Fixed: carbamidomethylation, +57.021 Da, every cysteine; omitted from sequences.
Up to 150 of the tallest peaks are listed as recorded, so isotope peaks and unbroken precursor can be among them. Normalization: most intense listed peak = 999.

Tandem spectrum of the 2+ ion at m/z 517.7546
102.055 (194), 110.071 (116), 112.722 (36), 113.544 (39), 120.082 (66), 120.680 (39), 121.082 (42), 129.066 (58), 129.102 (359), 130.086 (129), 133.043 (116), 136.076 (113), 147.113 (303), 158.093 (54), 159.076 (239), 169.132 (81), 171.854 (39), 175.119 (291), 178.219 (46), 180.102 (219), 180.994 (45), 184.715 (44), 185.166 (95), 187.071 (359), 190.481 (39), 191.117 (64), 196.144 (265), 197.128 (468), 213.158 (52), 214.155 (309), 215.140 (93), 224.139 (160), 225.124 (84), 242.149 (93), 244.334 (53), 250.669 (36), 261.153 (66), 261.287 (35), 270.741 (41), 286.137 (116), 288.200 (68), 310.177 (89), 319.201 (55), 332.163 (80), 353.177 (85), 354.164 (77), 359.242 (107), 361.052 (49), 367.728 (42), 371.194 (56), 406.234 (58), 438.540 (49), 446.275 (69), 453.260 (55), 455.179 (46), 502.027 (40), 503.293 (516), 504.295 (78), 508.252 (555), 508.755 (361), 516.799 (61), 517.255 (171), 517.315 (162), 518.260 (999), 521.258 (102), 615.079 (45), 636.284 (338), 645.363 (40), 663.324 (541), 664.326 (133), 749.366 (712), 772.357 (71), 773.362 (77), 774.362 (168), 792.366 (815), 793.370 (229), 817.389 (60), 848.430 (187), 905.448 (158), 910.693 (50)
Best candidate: QLECGSAIR with an M+1 precursor - 0.90
Mods: only the fixed ones; Formula: C41H72N14O15S; Explained intensity: 46%; Bonds covered: 8 of 8; Protein: Scavenger receptor cysteine-rich type 1 protein M160 (CD163L1, Q9NR16); Position in protein: 730-738; Species: Homo sapiens; Precursor neutral mass: 1033.495 Da (M+1 peak); Order not shown by the fragments: none
Explained peaks: 175.119 y1 | 288.200 y2 | 359.242 y3 | 446.275 y4 | 503.293 y5 | 663.324 y6 | 332.163 y6++ | 792.366 y7 | 905.448 y8 | 242.149 b2 | 371.194 b3 | 158.093 y1-NH3 | 774.362 y7-H2O | 224.139 b2-H2O | 225.124 b2-NH3 | 353.177 b3-H2O | 354.164 b3-NH3 | 214.155 a2 | 508.252 precursor-H2O++ | 517.255 precursor++ | 159.076 internal SA | 102.055 imm(E) | 133.043 imm(C(cam)) | 504.295 y5 iso1 | 508.755 precursor-H2O++ iso1 | 664.326 y6 iso1 | 793.370 y7 iso1

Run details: Species: Homo sapiens. For digestion, trypsin was used. Fragment ions were generated by HCD.